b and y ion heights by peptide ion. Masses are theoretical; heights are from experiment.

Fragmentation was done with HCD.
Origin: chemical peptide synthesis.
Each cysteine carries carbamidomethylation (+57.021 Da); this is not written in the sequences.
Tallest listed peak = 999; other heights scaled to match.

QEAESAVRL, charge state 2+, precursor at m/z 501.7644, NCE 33
132.102 21 y1
229.658 7 y4++
258.108 115 b2
288.203 164 y2
329.146 42 b3
387.271 159 y3
436.217 400 b8++
458.309 273 y4
545.341 999 y5
674.383 440 y6
745.420 910 y7
874.463 166 y8

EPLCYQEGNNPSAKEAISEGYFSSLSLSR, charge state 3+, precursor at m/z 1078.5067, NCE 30
175.119 53 y1
262.151 60 y2
462.267 158 y4
662.383 87 y6
749.415 472 y7
887.455 59 y16++
896.484 526 y8
966.489 83 y18++
1015.015 248 y19++
1059.547 214 y9
1072.037 68 y20++
1116.568 656 y10
1157.569 285 y22++
1222.090 224 y23++
1245.611 244 y11
1332.643 999 y12
1367.651 155 y25++
1445.727 309 y13
1447.667 213 y26++
1516.764 236 y14

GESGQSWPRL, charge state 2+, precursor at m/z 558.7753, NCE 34
132.102 31 y1
187.071 421 b2
274.103 77 b3
288.203 96 y2
331.125 24 b4
385.256 917 y3
393.716 14 y6++
422.227 6 y7++
459.183 18 b5
546.215 16 b6
571.335 414 y4
658.367 999 y5
786.426 227 y6
843.447 424 y7
930.479 726 y8
985.449 9 b9

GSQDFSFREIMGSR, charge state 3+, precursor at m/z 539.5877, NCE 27
145.061 83 b2
175.119 12 y1
225.610 8 y4++
273.119 10 b3
319.172 57 y3
388.146 40 b4
424.724 47 y7++
450.213 164 y4
498.258 106 y8++
535.215 10 b5
541.774 343 y9++
563.297 29 y5
615.308 474 y10++
672.822 999 y11++
692.340 39 y6
736.851 534 y12++
1054.459 22 b9

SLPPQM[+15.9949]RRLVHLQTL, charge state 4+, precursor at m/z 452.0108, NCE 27
132.102 164 y1
201.123 333 b2
233.150 285 y2
361.208 21 y3
470.938 28 y11+++
503.289 39 y12+++
524.965 31 b13+++
535.640 999 y13+++
548.308 9 b9++
558.647 10 b14+++
666.372 23 b11++
705.904 24 y11++
722.914 54 b12++
754.430 62 y12++

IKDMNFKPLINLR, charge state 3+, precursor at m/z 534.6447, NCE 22
175.119 10 y1
242.186 105 b2
288.203 4 y2
357.213 27 b3
363.237 263 y6++
402.246 17 y3
427.285 15 y7++
439.234 119 b7++
487.760 16 b8++
488.254 17 b4
500.819 9 y8++
515.330 39 y4
544.302 26 b9++
557.840 39 y9++
600.844 12 b10++
602.297 18 b5
623.360 95 y10++
628.414 24 y5
657.866 6 b11++
680.874 999 y11++
725.467 395 y6
744.921 219 y12++
749.365 103 b6
853.562 9 y7
877.460 81 b7